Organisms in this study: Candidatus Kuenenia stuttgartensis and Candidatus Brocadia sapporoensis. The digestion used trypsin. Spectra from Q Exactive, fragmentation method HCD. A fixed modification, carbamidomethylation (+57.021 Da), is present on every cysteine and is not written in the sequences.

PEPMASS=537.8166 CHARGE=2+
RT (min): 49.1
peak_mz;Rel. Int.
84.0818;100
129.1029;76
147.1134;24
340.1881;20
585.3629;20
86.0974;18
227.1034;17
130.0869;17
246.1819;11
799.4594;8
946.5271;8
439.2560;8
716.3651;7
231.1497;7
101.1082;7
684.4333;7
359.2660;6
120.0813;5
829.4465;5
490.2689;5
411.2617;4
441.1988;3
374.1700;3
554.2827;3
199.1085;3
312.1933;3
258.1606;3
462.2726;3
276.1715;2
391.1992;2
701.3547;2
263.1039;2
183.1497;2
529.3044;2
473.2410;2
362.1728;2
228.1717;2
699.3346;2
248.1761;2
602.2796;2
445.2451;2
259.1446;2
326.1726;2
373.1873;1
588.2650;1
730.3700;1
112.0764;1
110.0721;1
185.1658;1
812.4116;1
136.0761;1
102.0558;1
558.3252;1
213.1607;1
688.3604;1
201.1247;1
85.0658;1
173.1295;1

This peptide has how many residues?
Peptide length = 9 residues.

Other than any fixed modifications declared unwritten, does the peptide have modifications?
No, none to report.

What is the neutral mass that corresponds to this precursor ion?
From (m/z − 1.00728) × 2 we get 1073.619 Da.

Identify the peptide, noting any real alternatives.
{"KFDVPEIVK": "99%"}

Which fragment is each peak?
147.1134 y1 +K, 246.1819 y2 +V, 359.2660 y3 +I, 585.3629 y5 +PE, 684.4333 y6 +V, 799.4594 y7 +D, 946.5271 y8 +F, 276.1715 b2 +KF, 391.1992 b3 +D, 490.2689 b4 +V, 716.3651 b6 +PE, 829.4465 b7 +I, 129.1029 y1-H2O, 130.0869 y1-NH3, 228.1717 y2-H2O, 258.1606 b2-H2O, 259.1446 b2-NH3, 373.1873 b3-H2O, 374.1700 b3-NH3, 473.2410 b4-NH3, 699.3346 b6-NH3, 101.1082 a1, 248.1761 a2, 462.2726 a4, 529.3044 precursor-NH3(2+), 326.1726 int VPE, 340.1881 int PEI, 362.1728 int FDV, 439.2560 int VPEI, 441.1988 int DVPE, 84.0818 imm K-NH3, 86.0974 imm L/I, 102.0558 imm E, 120.0813 imm F

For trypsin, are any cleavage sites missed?
n = 1; after K1.

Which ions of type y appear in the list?
y1, y2, y3, y5, y6, y7 and y8.